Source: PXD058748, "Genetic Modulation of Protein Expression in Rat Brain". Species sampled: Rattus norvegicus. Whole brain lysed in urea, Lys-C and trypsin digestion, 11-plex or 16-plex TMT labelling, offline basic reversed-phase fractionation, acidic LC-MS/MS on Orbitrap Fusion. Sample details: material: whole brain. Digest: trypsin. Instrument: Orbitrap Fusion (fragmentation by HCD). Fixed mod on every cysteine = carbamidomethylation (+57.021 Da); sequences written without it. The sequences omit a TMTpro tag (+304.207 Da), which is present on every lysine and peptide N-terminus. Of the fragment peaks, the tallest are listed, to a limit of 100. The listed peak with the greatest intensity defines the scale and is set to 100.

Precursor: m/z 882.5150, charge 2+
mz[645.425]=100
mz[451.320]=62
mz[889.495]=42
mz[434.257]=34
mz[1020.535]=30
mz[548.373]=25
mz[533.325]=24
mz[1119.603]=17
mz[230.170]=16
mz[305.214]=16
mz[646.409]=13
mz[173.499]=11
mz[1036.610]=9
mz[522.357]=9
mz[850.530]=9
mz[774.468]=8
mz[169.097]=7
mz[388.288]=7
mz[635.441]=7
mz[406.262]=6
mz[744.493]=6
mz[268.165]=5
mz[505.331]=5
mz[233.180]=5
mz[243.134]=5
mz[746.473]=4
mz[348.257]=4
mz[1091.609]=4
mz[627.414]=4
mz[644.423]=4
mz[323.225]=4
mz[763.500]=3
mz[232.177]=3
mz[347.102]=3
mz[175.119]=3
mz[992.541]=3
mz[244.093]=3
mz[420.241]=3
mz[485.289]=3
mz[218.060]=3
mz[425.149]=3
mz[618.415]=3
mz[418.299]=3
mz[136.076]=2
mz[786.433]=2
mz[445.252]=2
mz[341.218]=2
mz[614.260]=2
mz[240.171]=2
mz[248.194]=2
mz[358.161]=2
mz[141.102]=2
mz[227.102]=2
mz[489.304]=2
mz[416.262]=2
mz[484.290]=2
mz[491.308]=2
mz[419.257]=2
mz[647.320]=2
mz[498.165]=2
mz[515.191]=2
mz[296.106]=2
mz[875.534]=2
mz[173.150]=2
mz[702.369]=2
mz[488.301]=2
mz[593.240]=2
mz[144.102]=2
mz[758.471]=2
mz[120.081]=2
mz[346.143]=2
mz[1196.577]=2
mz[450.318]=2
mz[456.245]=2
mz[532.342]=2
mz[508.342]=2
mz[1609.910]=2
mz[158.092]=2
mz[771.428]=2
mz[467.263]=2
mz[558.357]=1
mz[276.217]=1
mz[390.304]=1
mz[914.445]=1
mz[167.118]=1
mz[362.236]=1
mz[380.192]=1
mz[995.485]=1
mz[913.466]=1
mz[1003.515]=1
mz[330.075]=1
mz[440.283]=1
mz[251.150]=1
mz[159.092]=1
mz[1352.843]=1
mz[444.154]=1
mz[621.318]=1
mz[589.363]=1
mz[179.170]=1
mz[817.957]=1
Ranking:
  EVLQDMVPPK (99%)
Mods: only the fixed ones
Molecular formula: C67[13C]14H136N14[15N]4O22S
Precursor error: +0.3 ppm
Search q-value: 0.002
Precursor neutral mass: 1763.015 Da
Explained peaks: 645.425 -> y3 | 451.320 -> y1 | 889.495 -> b5 | 434.257 -> b1 | 1020.535 -> b6 | 548.373 -> y2 | 533.325 -> b2 | 1119.603 -> b7 | 305.214 -> whole tag | 646.409 -> b3 | 774.468 -> b4 | 406.262 -> a1 | 744.493 -> y4 | 505.331 -> a2 | 746.473 -> a4 | 1091.609 -> a7 | 627.414 -> y3-H2O | 992.541 -> a6 | 244.093 -> int QD | 618.415 -> a3 | 341.218 -> int VLQ | 875.534 -> y5 | 346.143 -> int DMV | 456.245 -> int VLQD | 1003.515 -> b6-NH3